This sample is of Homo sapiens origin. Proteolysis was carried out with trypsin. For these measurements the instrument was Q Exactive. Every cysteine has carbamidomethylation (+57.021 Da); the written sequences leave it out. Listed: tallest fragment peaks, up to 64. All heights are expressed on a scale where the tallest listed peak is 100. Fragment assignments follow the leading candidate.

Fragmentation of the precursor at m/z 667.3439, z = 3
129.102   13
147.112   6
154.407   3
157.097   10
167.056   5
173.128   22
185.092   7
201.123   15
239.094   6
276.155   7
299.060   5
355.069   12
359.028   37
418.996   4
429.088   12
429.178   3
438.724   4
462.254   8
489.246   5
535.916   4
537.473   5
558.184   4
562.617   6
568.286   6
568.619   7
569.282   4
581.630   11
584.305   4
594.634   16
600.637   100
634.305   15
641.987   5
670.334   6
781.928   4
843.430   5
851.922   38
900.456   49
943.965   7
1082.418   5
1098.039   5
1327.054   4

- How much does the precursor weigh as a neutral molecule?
  It comes to 1999.010 Da, via (m/z − 1.00728) × 3.

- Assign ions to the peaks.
  * 129.10 = y1-18
* 147.11 = y1
* 173.13 = a2
* 201.12 = b2
* 276.16 = y2
* 438.72 = y7(2+)
* 462.25 = y4
* 489.25 = y8(2+)
* 568.29 = y14(3+)
* 568.62 = y14(3+) iso1
* 600.64 = y15(3+)
* 634.31 = y6
* 851.92 = y14(2+)
* 900.46 = y15(2+)
* 943.97 = y16(2+)

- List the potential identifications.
  ISPPIKEEETK(gg)GDSVEK
Confidence in the match: 98%
Other contenders: none found